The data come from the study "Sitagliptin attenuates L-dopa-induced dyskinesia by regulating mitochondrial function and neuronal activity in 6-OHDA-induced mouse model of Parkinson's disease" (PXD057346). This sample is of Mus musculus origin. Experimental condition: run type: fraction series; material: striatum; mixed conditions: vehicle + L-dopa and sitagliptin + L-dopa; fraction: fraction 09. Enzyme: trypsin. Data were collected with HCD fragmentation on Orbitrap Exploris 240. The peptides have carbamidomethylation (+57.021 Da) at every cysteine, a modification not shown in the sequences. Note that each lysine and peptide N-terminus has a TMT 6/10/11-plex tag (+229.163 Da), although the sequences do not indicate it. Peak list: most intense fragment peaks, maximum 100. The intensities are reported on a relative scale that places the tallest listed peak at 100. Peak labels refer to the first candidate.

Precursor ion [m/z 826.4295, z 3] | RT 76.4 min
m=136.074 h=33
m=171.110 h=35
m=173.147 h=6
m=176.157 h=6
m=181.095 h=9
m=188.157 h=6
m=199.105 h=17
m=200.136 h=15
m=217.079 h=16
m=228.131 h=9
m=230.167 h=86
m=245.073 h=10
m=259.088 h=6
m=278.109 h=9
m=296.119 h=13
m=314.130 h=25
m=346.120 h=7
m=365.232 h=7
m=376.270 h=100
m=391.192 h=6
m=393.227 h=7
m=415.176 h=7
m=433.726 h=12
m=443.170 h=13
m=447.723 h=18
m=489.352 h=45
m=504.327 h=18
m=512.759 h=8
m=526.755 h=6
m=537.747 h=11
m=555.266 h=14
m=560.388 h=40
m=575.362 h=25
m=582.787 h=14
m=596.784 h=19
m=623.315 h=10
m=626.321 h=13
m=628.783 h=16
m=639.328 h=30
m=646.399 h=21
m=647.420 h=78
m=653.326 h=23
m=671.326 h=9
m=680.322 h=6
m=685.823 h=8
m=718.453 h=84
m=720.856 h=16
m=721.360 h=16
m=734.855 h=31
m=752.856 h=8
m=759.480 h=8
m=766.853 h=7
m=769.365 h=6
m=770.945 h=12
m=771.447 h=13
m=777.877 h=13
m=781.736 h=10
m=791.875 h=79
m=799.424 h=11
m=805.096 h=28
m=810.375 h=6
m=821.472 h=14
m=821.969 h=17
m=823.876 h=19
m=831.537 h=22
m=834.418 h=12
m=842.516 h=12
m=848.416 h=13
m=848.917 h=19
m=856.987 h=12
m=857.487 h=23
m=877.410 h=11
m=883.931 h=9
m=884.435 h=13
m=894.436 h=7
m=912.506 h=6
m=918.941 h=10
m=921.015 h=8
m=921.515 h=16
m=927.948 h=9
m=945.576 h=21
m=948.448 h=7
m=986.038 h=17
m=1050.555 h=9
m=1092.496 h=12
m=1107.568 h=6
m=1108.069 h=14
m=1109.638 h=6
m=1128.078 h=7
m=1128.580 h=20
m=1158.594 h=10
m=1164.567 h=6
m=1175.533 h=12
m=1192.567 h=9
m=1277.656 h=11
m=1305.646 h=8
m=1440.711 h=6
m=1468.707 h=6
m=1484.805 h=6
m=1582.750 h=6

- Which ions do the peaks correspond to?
  * 376.270 = y_1 +K
* 489.352 = y_2 +I
* 560.388 = y_3 +A
* 647.420 = y_4 +S
* 718.453 = y_5 +A
* 831.537 = y_6 +L
* 945.576 = y_7 +N
* 393.227 = b_1 +Y
* 623.315 = b_3 +TE
* 894.436 = b_5 +RD
* 447.723 = b_5(2+)
* 526.755 = b_7(2+) +AS
* 555.266 = b_8(2+) +G
* 628.783 = b_9(2+) +M[+15.9949]
* 766.853 = b_11(2+) +LY
* 823.876 = b_12(2+) +N
* 877.410 = b_5-17
* 948.448 = b_6-17
* 1092.496 = b_8-17
* 1192.567 = b_9-64
* 1305.646 = b_10-64
* 1468.707 = b_11-64
* 1582.750 = b_12-64
* 365.232 = a_1
* 805.096 = precursor-64(3+)
* 391.192 = internal-LYN
* 136.074 = imm. Y
* 230.167 = intact tag

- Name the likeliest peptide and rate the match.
  1. YTERDASGM[+15.9949]LYNLASAIK (confidence 0.99)

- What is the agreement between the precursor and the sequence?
  Calculated m/z 826.4419 implies an error of -15.0 ppm.

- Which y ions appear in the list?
  y1, y2, y3, y4, y5, y6 and y7.

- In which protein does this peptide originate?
  Serine/threonine-protein kinase DCLK1 (Dclk1, Q9JLM8), residues 499 to 516.